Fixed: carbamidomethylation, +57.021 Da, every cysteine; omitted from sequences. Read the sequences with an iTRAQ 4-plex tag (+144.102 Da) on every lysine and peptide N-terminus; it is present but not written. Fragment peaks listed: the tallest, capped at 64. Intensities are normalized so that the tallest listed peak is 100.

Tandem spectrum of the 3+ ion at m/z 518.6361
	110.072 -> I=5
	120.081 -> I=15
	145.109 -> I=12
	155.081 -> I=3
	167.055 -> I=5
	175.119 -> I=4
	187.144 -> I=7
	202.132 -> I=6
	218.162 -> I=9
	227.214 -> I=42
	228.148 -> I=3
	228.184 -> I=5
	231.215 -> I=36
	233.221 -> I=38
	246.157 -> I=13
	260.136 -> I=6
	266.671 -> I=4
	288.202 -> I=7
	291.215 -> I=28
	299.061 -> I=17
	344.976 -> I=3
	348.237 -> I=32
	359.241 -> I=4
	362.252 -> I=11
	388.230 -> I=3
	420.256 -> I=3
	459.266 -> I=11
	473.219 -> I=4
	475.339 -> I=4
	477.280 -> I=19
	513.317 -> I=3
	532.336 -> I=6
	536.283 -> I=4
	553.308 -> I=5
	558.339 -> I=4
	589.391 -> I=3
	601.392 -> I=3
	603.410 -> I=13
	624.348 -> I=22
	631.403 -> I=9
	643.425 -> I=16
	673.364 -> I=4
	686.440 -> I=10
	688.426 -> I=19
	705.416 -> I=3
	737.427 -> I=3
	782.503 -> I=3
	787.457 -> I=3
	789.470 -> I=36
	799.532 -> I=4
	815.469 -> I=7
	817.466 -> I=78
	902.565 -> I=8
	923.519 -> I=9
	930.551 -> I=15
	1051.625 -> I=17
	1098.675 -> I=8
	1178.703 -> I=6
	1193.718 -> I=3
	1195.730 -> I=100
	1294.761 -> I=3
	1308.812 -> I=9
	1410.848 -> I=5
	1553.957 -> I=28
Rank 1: DKVGEIFEGK (prob. 99%)
Theoretical neutral mass: 1552.8826 Da | Mass error: +2.5 ppm | Explained intensity: 40% | Bonds covered: 9 of 9 | Measured neutral mass: 1552.886 Da
Fragment ions: 120.08 (imm(F)); 145.11 (tag ion); 260.14 (b_1); 266.67 (b_2++); 291.22 (y_1); 348.24 (y_2); 459.27 (y_3-H2O); 477.28 (y_3); 532.34 (b_2); 558.34 (int KVGE); 603.41 (a_3); 624.35 (y_4); 631.40 (b_3); 688.43 (b_4); 737.43 (y_5); 789.47 (a_5); 817.47 (b_5); 930.55 (b_6); 1294.76 (y_9)
Likely interfering peptide: TIPGIERPAIAK (3+), giving 359.24 (b_2); 362.25 (y_2); 475.34 (y_3); 513.32 (b_4); 643.43 (y_5); 799.53 (y_6); 1098.68 (y_9); 1195.73 (y_10); 1308.81 (y_11)

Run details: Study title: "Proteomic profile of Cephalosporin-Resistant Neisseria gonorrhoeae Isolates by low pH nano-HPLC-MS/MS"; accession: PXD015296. Taxon: Neisseria gonorrhoeae. Conditions of this sample: material: cells; medium: GC agar; time: 20 h growth; extract: whole-cell lysate, tryptic peptides; itraq channels: reference strain ATCC 49226 (114) and three cephalosporin-resistant clinical isolates (115, 116, 117). Proteolytic enzyme: trypsin. The measurements were made on Q Exactive.